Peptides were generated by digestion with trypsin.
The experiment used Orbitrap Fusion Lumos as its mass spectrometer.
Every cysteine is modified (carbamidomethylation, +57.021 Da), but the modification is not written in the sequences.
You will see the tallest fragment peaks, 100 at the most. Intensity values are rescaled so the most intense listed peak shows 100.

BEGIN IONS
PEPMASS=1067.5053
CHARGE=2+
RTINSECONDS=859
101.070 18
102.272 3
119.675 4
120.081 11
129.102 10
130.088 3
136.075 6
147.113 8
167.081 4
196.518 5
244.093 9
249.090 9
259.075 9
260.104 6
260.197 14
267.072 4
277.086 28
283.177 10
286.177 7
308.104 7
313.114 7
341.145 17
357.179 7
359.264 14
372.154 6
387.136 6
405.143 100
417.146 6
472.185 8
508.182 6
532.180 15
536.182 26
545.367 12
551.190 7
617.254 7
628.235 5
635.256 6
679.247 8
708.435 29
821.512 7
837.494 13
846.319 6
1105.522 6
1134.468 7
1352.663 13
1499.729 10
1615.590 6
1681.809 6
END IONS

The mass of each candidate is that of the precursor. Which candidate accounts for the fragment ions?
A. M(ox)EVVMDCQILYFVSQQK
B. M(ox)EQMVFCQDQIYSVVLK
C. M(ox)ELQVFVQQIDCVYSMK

B.

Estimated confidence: 99%
Identified fragments: [(147.11, "y_1"), (260.20, "y_2"), (359.26, "y_3"), (545.37, "y_5"), (708.44, "y_6"), (821.51, "y_7"), (1352.66, "y_11"), (1499.73, "y_12"), (277.09, "b_2"), (405.14, "b_3"), (536.18, "b_4"), (635.26, "b_5"), (129.10, "y_1-H2O"), (130.09, "y_1-NH3"), (259.08, "b_2-H2O"), (341.15, "b_3-CH4SO"), (387.14, "b_3-H2O"), (472.19, "b_4-CH4SO"), (617.25, "b_5-H2O"), (249.09, "a_2"), (244.09, "QD internal"), (260.10, "QM internal"), (286.18, "SVV internal"), (308.10, "FC internal"), (357.18, "DQI internal"), (532.18, "CQDQ internal"), (551.19, "FCQD internal"), (101.07, "Q immonium"), (120.08, "F immonium"), (136.08, "Y immonium")]